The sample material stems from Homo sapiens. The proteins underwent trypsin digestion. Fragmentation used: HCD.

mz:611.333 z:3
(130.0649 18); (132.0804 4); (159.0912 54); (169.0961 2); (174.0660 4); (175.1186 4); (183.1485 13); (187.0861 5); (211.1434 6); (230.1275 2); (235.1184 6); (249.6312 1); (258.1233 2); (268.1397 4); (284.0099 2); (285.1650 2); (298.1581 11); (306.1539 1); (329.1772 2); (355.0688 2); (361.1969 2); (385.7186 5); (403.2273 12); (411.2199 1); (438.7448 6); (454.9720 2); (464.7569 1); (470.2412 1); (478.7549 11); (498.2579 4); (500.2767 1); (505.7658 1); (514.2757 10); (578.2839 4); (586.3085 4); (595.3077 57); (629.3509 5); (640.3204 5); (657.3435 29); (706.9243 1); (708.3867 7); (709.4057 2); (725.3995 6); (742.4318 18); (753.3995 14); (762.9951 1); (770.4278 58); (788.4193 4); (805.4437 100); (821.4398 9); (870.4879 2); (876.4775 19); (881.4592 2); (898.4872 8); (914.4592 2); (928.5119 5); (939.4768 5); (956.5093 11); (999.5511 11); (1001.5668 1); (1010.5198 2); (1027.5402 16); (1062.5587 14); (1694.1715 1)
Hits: {"QRPGFAIWAPLPHWR": "very strong, 99%"}
Mods: none; Monoisotopic mass: 1830.9794 Da; Protein match: Putative uncharacterized protein CDRT15P3 (CDRT15P3, P0DPF6); Position in protein: 124-138; Protein's organism: Homo sapiens; Neutral mass: 1830.977 Da; Order not shown by the fragments: Q1-R2, P3-F5
Labelled peaks: imm. W 159.0912; int. AP 169.0961; y1 175.1186; int. PL-CO 183.1485; int. PL 211.1434; int. WA-CO 230.1275; int. PH 235.1184; y3^2 249.6312; int. WA 258.1233; b2-NH3 268.1397; b2 285.1650; y4^2 298.1581; b6^2 329.1772; y2 361.1969; b7^2 385.7186; y6^2 403.2273; y7^2 438.7448; b8-NH3^2 470.2412; b8^2 478.7549; y3 498.2579; b9-NH3^2 505.7658; b9^2 514.2757; y4-NH3 578.2839; b5 586.3085; y4 595.3077; a6 629.3509; b6-NH3 640.3204; b6 657.3435; y5 708.3867; a7 742.4318; b7-NH3 753.3995; b7 770.4278; y6-NH3 788.4193; y6 805.4437; y7 876.4775; a8 928.5119; b8-NH3 939.4768; b8 956.5093; a9 999.5511; b9-NH3 1010.5198; b9 1027.5402; y8 1062.5587